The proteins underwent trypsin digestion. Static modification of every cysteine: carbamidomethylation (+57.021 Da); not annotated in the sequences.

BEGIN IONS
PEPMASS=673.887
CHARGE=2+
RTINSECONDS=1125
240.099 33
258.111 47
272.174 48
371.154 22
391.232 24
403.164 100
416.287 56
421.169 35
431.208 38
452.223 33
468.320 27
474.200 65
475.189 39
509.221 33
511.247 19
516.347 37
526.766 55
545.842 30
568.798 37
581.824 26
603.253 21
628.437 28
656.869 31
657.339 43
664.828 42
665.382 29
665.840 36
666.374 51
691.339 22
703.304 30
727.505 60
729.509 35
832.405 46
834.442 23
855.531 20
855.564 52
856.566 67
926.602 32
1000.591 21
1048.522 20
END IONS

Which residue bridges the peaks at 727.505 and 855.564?
Observed difference: 128.059. Matching residue: glutamine (Q). Residue mass: 128.059.

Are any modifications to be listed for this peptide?
None to report.

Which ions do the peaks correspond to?
416.287 → y4
628.437 → y6 +LV
727.505 → y7 +V
855.564 → y8 +Q
926.602 → y9 +A
258.111 → b2 +EQ
421.169 → b3 +Y
832.405 → b7
240.099 → b2-H2O
403.164 → b3-H2O
474.200 → b4-H2O
665.382 → precursor-NH3²⁺

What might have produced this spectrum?
EQYAQVLVVGIK (99%)

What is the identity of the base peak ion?
At m/z 403.164: b3-H2O, corresponding to the first 3 residues (EQY), charge 1+ after loss of water.

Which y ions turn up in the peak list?
y4, y6, y7, y8 and y9.

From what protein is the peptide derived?
Very long-chain fatty acid transport protein (FAT1, P38225), residues 550 to 561.

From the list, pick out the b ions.
b2, b3 and b7.